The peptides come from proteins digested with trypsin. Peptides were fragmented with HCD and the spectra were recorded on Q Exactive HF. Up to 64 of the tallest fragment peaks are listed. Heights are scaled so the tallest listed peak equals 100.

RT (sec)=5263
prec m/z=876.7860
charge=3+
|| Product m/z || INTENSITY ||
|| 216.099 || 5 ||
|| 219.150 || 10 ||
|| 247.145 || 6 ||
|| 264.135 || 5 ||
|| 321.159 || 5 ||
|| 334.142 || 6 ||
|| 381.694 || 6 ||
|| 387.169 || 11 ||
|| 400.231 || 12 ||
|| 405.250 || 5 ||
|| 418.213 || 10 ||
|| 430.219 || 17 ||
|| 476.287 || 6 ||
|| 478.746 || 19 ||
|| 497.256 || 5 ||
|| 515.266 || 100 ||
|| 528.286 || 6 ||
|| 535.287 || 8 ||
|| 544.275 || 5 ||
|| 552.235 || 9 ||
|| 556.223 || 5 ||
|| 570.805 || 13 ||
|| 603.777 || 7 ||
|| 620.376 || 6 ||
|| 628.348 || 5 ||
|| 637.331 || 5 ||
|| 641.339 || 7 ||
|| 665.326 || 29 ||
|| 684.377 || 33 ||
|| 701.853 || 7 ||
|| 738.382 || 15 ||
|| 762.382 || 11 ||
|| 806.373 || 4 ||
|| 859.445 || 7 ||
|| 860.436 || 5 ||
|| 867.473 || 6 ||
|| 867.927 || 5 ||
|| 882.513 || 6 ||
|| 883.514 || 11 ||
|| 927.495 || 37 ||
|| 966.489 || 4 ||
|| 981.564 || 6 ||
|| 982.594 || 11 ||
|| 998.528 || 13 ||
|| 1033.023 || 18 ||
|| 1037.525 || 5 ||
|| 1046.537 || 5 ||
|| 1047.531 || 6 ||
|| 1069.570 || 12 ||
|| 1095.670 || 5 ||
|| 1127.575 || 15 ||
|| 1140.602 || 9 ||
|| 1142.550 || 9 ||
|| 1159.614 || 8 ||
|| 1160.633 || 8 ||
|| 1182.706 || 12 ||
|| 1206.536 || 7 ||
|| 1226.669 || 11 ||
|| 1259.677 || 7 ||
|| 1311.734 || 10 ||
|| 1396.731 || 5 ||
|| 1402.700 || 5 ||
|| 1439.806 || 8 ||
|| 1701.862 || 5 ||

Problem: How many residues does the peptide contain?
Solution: 24 residues long.

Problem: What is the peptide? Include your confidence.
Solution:
#1 LDGHELPPPIAFDVEAPTTLPPC[Propionamide]K - 99%

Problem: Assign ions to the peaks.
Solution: y2 at 321.159, y3 at 418.213, y4 at 515.266, y5 at 628.348, y8 at 927.495, y9 at 998.528, y10 at 1127.575, b5 at 552.235, b6 at 665.326, b7 at 762.382, b7^2 at 381.694, b8^2 at 430.219, b9^2 at 478.746, b10 at 1069.570, b10^2 at 535.287, b11 at 1140.602, b11^2 at 570.805, b13 at 1402.700, b13^2 at 701.853, b16 at 1701.862, y4-H2O at 497.256, a6 at 637.331, internal AFD at 334.142, internal LPPP at 405.250, internal PPPIA at 476.287, internal PIAFD at 544.275

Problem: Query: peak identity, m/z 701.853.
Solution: m/z 701.853: b13^2, the first 13 residues (LDGHELPPPIAFD), charge 2+.

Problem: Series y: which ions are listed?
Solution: y2, y3, y4, y5, y8, y9 and y10.

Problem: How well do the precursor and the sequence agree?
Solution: By calculation the m/z is 876.7841, which means an error of +2.1 ppm.

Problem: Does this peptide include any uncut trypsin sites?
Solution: No.